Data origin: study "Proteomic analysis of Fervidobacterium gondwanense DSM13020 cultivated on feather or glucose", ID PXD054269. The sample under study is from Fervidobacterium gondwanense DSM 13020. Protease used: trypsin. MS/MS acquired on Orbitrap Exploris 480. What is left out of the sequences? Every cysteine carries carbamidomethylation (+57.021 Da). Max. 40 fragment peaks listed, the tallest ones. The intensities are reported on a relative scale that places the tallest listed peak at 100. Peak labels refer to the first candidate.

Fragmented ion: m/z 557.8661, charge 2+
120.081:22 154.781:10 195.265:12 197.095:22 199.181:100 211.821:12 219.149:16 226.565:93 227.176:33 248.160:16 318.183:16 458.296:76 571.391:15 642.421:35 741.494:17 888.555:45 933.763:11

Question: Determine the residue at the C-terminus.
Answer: Lysine (K).

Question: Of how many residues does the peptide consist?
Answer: Length: 10 residues.

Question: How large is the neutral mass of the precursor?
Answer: 1113.718 Da, found by subtracting 1.00728 from the m/z and multiplying the difference by 2.

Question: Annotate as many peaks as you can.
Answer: y2 at 248.160 | y4 at 458.296 | y5 at 571.391 | y6 at 642.421 | y7 at 741.494 | y8 at 888.555 | b2 at 227.176 | a2 at 199.181 | FVA internal at 318.183 | imm. F at 120.081

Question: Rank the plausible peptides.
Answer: IIFVALPLTK
Assignment confidence: 0.99

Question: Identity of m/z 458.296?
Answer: Peak at m/z 458.296, assigned y4: the last 4 residues (PLTK), charge 1+.